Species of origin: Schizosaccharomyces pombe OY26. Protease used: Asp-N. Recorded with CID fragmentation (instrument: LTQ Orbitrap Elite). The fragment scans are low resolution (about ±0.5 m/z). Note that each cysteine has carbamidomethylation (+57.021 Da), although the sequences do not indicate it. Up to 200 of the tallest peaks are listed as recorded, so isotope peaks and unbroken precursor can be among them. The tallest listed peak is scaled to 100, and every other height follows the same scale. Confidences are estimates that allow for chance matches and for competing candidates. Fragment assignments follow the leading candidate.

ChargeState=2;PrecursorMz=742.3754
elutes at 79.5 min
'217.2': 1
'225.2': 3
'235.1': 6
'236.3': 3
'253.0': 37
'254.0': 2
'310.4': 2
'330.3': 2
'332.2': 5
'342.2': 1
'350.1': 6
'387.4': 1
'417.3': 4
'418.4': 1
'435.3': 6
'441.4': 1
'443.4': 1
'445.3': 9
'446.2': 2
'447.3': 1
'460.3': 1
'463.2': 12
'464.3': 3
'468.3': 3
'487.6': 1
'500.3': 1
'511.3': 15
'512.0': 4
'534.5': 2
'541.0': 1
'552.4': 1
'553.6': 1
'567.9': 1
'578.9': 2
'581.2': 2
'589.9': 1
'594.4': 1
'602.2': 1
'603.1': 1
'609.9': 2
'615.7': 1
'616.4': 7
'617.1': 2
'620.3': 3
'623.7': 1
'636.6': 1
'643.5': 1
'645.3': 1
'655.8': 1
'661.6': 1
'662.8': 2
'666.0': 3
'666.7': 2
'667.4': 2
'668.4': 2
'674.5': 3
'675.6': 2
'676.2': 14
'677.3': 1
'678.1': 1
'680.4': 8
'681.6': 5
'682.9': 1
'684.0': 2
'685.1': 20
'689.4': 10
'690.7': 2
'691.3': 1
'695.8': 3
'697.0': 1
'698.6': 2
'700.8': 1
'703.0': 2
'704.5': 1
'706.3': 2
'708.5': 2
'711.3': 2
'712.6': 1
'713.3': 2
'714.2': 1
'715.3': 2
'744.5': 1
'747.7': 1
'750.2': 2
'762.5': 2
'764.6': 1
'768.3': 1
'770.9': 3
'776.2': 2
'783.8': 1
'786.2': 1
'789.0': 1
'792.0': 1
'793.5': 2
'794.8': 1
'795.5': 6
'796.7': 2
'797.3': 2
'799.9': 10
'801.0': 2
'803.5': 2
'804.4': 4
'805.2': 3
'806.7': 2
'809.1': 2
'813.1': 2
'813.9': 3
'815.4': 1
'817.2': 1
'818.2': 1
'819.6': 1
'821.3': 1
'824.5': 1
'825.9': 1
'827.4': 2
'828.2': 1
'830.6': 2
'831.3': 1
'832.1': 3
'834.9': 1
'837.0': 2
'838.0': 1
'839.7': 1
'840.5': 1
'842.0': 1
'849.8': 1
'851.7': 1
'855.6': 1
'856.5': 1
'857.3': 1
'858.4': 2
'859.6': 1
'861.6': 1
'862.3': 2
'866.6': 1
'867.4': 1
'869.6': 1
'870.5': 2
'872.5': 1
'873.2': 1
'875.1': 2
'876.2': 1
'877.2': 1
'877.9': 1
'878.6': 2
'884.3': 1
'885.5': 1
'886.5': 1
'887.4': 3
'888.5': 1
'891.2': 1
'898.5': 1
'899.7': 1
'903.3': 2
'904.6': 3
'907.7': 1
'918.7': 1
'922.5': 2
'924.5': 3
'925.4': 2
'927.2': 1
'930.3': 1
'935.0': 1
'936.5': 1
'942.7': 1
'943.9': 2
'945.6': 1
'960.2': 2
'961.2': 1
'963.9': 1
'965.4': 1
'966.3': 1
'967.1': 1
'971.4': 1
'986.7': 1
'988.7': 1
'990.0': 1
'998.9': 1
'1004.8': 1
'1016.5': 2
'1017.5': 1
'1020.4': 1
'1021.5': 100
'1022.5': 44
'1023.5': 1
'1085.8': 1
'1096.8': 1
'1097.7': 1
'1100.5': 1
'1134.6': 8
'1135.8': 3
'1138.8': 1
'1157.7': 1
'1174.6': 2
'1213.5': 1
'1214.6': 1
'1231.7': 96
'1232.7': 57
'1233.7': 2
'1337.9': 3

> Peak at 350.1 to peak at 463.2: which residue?
The observed gap, 113.1, agrees with the residue mass of leucine or isoleucine (L/I), 113.1.

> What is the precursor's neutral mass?
1482.736 Da; that is (m/z − 1.00728) times 2.

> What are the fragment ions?
468.3 [y4+], 680.4 [y6+], 795.5 [y7+], 924.5 [y8+], 1021.5 [y9+], 511.3 [y9++], 1134.6 [y10+], 1231.7 [y11+], 616.4 [y11++], 685.1 [y12++], 253.0 [b2+], 350.1 [b3+], 463.2 [b4+], 689.4 [b6+], 804.4 [b7+], 903.3 [b8+], 1174.6 [b11+], 235.1 [b2-H2O+], 445.3 [b4-H2O+], 225.2 [a2+], 435.3 [a4+], 446.2 [b4-H2O+ iso1], 464.3 [b4+ iso1], 796.7 [y7+ iso1], 805.2 [b7+ iso1], 925.4 [y8+ iso1], 1022.5 [y9+ iso1], 1135.8 [y10+ iso1], 1232.7 [y11+ iso1]

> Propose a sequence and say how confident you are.
  DHPIPEDVLSAYK	near certain, 99%

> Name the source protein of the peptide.
Plasma membrane ATPase 1 (pma1, P09627), residues 485 to 497.

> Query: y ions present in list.
y4, y6, y7, y8, y9, y10, y11 and y12.

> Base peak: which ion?
The m/z 1021.5 peak is y9+, meaning the last 9 residues (PEDVLSAYK), charge 1+.

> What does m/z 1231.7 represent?
The peak at m/z 1231.7 is y11+: the last 11 residues (PIPEDVLSAYK), charge 1+.